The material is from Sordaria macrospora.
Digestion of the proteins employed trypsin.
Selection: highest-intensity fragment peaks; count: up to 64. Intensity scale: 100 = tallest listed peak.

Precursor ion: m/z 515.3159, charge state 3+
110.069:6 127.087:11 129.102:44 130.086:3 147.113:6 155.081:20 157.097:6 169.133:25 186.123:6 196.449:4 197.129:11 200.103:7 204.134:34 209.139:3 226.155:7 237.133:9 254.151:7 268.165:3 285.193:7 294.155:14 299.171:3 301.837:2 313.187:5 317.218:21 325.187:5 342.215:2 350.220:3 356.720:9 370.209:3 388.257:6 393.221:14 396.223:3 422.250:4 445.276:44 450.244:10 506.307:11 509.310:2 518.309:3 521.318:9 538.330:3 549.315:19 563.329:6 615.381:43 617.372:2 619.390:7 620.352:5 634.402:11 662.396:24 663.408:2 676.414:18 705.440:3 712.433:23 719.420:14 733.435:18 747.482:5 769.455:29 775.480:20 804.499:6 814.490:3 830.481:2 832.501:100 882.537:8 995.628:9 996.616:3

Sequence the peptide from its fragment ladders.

Precursor record: m/z 515.3159 | charge 3+ | neutral mass 1542.926 Da.

y ladder, starting at 19.018 for water plus a proton, read from the C-terminus:
y1 147.113: +128.095 = K
y2 204.134: +57.021 = G
y3 317.218: +113.084 = L/I
y4 388.257: +71.039 = A
y5 445.276: +57.019 = G
y7 615.381: +170.105 = perhaps A + V, or G + L/I (order unknown)
y8 712.433: +97.052 = P
y9 769.455: +57.022 = G
y10 882.537: +113.082 = L/I
y11 995.628: +113.091 = L/I
Step from the final y ion to the whole peptide (MH+): 548.31 = a gap that this step does not resolve

b ladder, read from the N-terminal end, beginning with a proton (1.007):
b(n) 157.097: +156.090 = perhaps R, or G + V (order unknown)
b(n) 313.187: +156.090 = perhaps R, or G + V (order unknown)
b(n) 450.244: +137.057 = H
b(n) 549.315: +99.071 = V
b(n) 662.396: +113.081 = L/I
b(n) 775.480: +113.084 = L/I
b(n) 832.501: +57.021 = G

Combined: <gap 156.090><gap 156.090>HVLLGP<gap 170.105>GALGK. These steps give only the mass of each gap. Mass does not tell L from I, so L stands for either.

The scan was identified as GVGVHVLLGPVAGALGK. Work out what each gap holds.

Gap 156.090 -> GV (156.090)
Gap 156.090 -> GV (156.090)
Gap 170.105 -> VA (170.106)
Total: 1542.925 Da calculated, 1542.926 Da from the precursor.

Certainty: 99%
Fragment annotation: {"y1": 147.113, "y2": 204.134, "y3": 317.218, "y4": 388.257, "y5": 445.276, "y7": 615.381, "y8": 712.433, "y8^2+": 356.720, "y9": 769.455, "y10": 882.537, "y11": 995.628, "b2": 157.097, "b4": 313.187, "b5": 450.244, "b6": 549.315, "b7": 662.396, "b8": 775.480, "b9": 832.501, "y1-NH3": 130.086, "b9-H2O": 814.490, "a2": 129.102, "a3": 186.123, "a4": 285.193, "a5": 422.250, "a6": 521.318, "a7": 634.402, "a8": 747.482, "parent-H2O^3+": 509.310, "int(GP-CO)": 127.087, "int(GP)": 155.081, "int(PV-CO)": 169.133, "int(PV)": 197.129, "int(AGA)": 200.103, "int(VH-CO)": 209.139, "int(VH)": 237.133, "int(GPV)": 254.151, "int(LGP)": 268.165, "int(GVH)": 294.155, "int(VAGA)": 299.171, "int(GPVA)": 325.187, "int(HVL)": 350.220, "int(VGVH)": 393.221, "int(PVAGA)": 396.223}